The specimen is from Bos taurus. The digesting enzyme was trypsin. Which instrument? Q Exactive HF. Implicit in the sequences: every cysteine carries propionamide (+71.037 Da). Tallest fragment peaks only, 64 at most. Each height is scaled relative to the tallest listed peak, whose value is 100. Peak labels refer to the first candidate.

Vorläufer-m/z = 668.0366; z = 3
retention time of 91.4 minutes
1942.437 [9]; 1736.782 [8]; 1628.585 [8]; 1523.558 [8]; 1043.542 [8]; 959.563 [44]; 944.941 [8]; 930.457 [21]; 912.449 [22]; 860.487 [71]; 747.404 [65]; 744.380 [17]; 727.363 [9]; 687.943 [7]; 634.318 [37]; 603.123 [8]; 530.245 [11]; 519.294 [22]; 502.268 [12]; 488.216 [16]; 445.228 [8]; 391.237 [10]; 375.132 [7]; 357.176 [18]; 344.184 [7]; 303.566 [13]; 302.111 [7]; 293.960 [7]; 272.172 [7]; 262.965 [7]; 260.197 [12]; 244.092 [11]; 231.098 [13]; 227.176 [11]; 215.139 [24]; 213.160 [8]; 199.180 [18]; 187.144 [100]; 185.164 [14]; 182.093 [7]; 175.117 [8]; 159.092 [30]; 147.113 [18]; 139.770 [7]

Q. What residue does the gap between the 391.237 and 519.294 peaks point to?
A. The match is glutamine (Q): gap 128.057, residue mass 128.059.

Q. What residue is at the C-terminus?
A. Lysine (K).

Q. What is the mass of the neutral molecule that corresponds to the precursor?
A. 2001.088 Da, obtained as 3 × (m/z − 1.00728).

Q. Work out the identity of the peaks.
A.
- y1, 147.11
- y2, 260.20
- y3, 391.24
- y4, 519.29
- y5, 634.32
- y6, 747.40
- y7, 860.49
- y8, 959.56
- b2, 215.14
- b4, 445.23
- b7, 744.38
- b8, 930.46
- b9, 1043.54
- y4-NH3, 502.27
- b8-H2O, 912.45
- a2, 187.14
- internal LV-CO, 185.16
- internal LI-CO, 199.18
- internal LV, 213.16
- internal LI, 227.18
- internal TE, 231.10
- internal DQ, 244.09
- internal DW, 302.11
- internal ITE, 344.18
- internal IDQ, 357.18
- internal DQM, 375.13
- internal IDQM, 488.22
- imm. W, 159.09

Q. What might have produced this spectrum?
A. TITELADWLVLIDQMLK (prob. 99%)

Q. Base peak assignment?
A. Peak at m/z 187.144, assigned a2: the first 2 residues (TI), charge 1+, minus CO.

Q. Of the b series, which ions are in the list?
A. b2, b4, b7, b8 and b9.

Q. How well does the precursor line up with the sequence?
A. Taking 668.0358 as the calculated m/z, the error equals +1.2 ppm.

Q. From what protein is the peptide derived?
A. Utrophin (UTRN, A0AAA9TJR2), residues 2239 to 2255.